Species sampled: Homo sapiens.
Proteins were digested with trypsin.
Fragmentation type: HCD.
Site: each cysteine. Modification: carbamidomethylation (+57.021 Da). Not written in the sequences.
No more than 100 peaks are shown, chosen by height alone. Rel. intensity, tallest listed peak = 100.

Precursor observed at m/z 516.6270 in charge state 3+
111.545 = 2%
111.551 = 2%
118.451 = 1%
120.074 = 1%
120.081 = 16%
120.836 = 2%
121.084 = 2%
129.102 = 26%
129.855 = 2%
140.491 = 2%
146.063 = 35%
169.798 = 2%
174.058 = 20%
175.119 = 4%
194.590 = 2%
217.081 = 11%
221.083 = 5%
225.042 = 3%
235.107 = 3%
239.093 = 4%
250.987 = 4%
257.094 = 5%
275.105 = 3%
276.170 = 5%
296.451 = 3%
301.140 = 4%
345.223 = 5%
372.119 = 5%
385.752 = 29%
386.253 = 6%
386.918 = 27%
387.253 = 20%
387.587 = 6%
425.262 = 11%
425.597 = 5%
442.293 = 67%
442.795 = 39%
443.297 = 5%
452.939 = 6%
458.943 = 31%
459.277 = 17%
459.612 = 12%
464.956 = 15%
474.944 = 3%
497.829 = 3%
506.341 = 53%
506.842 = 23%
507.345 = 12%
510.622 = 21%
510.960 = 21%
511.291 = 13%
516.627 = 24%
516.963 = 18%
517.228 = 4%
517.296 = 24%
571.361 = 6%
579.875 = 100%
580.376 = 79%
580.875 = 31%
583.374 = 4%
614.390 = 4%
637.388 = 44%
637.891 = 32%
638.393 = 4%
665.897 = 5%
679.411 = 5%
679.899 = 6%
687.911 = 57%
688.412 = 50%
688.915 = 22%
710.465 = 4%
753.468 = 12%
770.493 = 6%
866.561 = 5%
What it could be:
1) [+42.0106]-MTDFKLGIVRLGR (99%)
PTMs: acetylation on the N-terminus
Elemental formula: C69H118N20O18S
Monoisotopic mass: 1546.8654 Da
Mass error: -4.0 ppm
Taxon: Homo sapiens
Order taken from the database: G7-R10, L11-G12
Fragment ions: 120.08 is imm. F, 121.08 is imm. F iso1, 146.06 is a1, 174.06 is b1, 175.12 is y1, 217.08 is int(TD), 257.09 is b2-H2O, 275.11 is b2, 276.17 is int(FK), 345.22 is y3, 372.12 is b3-H2O, 385.75 is y7^2, 386.25 is y7^2 iso1, 386.92 is y10^3, 387.25 is y10^3 iso1, 387.59 is y10^3 iso2, 425.26 is y11^3, 425.60 is y11^3 iso1, 442.29 is y8^2, 442.80 is y8^2 iso1, 443.30 is y8^2 iso2, 458.94 is y12^3, 459.28 is y12^3 iso1, 459.61 is y12^3 iso2, 497.83 is y9-NH3^2, 506.34 is y9^2, 506.84 is y9^2 iso1, 507.35 is y9^2 iso2, 510.62 is parent-H2O^3, 510.96 is parent-H2O^3 iso1, 511.29 is parent-H2O^3 iso2, 516.63 is parent^3, 516.96 is parent^3 iso1, 517.30 is parent^3 iso2, 571.36 is y10-NH3^2, 579.88 is y10^2, 580.38 is y10^2 iso1, 580.88 is y10^2 iso2, 637.39 is y11^2, 637.89 is y11^2 iso1, 638.39 is y11^2 iso2, 687.91 is y12^2, 688.41 is y12^2 iso1, 688.92 is y12^2 iso2, 753.47 is y7-NH3, 770.49 is y7, 866.56 is y8-NH3